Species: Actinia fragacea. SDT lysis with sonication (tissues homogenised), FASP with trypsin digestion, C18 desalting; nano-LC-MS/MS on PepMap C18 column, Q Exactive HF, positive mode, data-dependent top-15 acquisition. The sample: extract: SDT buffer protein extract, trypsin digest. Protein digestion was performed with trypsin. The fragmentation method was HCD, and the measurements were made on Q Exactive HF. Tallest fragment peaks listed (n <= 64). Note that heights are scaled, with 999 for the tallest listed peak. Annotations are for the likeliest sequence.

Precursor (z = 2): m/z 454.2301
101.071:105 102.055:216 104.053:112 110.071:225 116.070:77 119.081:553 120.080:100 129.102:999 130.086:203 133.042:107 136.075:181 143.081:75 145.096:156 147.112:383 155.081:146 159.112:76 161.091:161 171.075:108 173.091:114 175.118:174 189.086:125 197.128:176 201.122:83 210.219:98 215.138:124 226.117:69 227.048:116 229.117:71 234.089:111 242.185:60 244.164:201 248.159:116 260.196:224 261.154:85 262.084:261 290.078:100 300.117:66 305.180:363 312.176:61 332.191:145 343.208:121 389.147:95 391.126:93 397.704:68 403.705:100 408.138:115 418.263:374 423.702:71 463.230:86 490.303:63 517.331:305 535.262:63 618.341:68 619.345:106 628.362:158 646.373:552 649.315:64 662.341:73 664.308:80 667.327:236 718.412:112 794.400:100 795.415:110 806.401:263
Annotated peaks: 147.112 (y1), 248.159 (y2), 305.180 (y3), 418.263 (y4), 517.331 (y5), 646.373 (y6), 806.401 (y7), 403.705 (y7^2+), 262.084 (b2), 391.126 (b3), 129.102 (y1-18), 130.086 (y1-17), 201.122 (y4-17^2+), 628.362 (y6-18), 234.089 (a2), 389.147 (int(C[Carbamidomethyl]EV)), 102.055 (imm E), 133.042 (imm C(cam))
Best candidate: TC[Carbamidomethyl]EVLGTK, secure, 99%
Modified residues: carbamidomethylation on C2
Chemical formula: C37H66N10O14S
Calculated mass: 906.4481 Da
Intensity explained: 46%
Bonds covered: 7 of 7
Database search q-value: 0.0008
Neutral mass: 906.446 Da
Stretches of unproven order: none